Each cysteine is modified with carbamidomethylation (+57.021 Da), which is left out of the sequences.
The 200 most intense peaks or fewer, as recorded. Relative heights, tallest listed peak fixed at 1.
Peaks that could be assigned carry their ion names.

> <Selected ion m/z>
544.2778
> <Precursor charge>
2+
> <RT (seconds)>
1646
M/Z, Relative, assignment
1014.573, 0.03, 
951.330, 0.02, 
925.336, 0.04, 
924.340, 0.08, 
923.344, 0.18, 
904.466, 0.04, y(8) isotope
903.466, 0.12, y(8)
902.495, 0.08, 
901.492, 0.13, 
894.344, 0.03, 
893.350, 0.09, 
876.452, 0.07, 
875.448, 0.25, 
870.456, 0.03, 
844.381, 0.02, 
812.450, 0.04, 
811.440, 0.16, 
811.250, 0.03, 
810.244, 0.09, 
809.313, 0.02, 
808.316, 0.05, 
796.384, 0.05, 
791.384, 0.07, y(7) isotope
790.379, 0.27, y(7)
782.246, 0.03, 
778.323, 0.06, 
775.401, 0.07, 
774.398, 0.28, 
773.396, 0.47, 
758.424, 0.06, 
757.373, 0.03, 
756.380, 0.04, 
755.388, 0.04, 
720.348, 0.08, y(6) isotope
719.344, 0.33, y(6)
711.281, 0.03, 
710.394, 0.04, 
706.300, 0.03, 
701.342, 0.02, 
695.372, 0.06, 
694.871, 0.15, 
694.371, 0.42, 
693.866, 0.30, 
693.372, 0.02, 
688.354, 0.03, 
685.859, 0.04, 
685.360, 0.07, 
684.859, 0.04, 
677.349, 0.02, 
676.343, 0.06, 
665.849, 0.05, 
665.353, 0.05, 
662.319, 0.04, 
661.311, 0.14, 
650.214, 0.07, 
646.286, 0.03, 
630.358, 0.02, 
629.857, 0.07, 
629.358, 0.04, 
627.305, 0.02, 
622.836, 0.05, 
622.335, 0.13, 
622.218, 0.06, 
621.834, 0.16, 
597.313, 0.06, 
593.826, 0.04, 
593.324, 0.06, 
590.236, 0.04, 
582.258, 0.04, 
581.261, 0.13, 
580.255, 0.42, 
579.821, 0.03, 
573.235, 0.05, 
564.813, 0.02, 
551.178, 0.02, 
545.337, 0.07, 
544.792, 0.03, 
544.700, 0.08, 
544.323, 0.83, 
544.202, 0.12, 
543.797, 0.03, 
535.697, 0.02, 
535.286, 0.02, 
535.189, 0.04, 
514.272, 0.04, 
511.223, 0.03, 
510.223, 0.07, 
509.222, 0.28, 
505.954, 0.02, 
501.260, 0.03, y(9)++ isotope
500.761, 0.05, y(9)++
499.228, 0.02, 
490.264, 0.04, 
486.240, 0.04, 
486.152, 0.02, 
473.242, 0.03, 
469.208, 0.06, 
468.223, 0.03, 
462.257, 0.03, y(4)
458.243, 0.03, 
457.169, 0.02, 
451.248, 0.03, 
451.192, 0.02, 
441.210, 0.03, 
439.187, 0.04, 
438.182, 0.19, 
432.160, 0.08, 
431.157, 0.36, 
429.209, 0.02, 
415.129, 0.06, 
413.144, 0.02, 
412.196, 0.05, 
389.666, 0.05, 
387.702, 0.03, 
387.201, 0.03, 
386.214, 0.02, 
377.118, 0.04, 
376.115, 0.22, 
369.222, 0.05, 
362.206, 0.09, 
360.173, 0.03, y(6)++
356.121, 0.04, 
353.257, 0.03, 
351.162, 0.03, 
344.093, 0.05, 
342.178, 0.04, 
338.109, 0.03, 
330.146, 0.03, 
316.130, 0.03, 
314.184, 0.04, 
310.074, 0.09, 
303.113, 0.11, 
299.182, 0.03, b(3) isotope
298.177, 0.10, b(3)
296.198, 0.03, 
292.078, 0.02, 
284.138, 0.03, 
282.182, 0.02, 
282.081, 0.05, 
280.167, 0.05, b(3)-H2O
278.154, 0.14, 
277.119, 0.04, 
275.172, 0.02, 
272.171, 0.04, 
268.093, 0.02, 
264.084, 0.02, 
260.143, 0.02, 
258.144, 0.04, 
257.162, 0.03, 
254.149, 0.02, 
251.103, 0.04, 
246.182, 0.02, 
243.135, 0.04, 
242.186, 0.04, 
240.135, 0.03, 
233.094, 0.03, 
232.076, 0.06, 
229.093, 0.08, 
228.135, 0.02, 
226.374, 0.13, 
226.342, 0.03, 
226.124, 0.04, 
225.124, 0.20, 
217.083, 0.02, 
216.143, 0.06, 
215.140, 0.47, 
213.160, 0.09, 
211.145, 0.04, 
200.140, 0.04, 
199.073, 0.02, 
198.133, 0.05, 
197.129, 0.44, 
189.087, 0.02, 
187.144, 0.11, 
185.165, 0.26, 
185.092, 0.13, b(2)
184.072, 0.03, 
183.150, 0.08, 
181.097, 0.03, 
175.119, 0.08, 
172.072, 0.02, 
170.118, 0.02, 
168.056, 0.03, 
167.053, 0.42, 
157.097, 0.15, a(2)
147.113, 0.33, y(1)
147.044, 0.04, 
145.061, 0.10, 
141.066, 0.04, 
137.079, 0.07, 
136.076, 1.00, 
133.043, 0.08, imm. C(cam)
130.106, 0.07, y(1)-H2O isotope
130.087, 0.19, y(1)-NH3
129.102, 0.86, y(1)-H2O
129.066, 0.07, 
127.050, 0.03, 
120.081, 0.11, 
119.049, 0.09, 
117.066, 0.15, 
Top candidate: SPIAPCSLDK (prob. 0.90)
Modifications: only the fixed ones; Formula: C46H78N12O16S; Calculated mass: 1086.5379 Da; Explained intensity: 17%; Backbone bonds with an ion: 6 of 9; From protein: M-phase inducer phosphatase 2 (CDC25B, P30305); Residues: 470-479; Organism: Homo sapiens
Probable co-eluting peptide: ELGSGGNIKPWQSQK (3+), giving 243.135 b(2), 275.172 y(2), 362.206 y(3), 490.264 y(4), 676.343 y(5), 773.396 y(6), 901.492 y(7), 1014.573 y(8)

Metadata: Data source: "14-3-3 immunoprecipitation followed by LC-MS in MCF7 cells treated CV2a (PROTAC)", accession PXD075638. Derived from Homo sapiens. Recorded for this sample: strain: MCF7; material: cells; extract: pan-14-3-3 immunoprecipitation. Cleavage enzyme: trypsin. Instrument: Orbitrap Exploris 480, HCD.